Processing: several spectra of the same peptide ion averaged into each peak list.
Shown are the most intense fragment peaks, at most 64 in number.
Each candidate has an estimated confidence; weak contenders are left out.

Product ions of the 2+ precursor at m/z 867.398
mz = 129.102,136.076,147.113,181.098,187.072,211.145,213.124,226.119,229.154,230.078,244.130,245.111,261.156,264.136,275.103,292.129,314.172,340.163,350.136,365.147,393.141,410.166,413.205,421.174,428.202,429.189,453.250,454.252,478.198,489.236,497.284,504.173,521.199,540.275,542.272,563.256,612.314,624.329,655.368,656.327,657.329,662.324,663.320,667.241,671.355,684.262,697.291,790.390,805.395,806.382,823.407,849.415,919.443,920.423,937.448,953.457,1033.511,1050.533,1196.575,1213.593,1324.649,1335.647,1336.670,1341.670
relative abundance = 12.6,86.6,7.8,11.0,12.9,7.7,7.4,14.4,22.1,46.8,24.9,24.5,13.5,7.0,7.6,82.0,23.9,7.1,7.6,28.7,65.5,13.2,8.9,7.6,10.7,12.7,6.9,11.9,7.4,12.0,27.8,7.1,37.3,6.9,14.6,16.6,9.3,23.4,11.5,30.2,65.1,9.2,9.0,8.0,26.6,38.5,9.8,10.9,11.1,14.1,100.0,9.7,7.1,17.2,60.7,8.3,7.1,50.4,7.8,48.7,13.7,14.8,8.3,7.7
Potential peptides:
  GEY[+43.0058]QYLNPNDHVNK (99%)
PTMs: carbamylation on Y3
Monoisotopic mass: 1732.7805 Da
Cleavages seen: 10 of 13
From protein: Aspartate ammonia-lyase (aspA, P0AC38)
Position in protein: 127-140
Taxon: Escherichia coli
Order taken from the database: G1-E2, P8-N9, H11-V12
Ion assignments: 129.102 is y1-H2O, 136.076 is immonium Y, 147.113 is y1, 187.072 is b2, 230.078 is internal ND, 244.130 is y2-NH3, 261.156 is y2, 264.136 is internal QY-CO, 292.129 is internal QY, 365.147 is a3, 393.141 is b3, 497.284 is y4, 504.173 is b4-NH3, 521.199 is b4, 563.256 is internal PNDHV, 612.314 is y5, 662.324 is y11-H2O²⁺, 667.241 is b5-NH3, 684.262 is b5, 805.395 is y7-H2O, 806.382 is y7-NH3, 823.407 is y7, 919.443 is y8-H2O, 920.423 is y8-NH3, 937.448 is y8, 1033.511 is y9-NH3, 1050.533 is y9, 1196.575 is y10-NH3, 1213.593 is y10

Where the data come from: Sample organism: Escherichia coli. MS2 fragmentation method: HCD.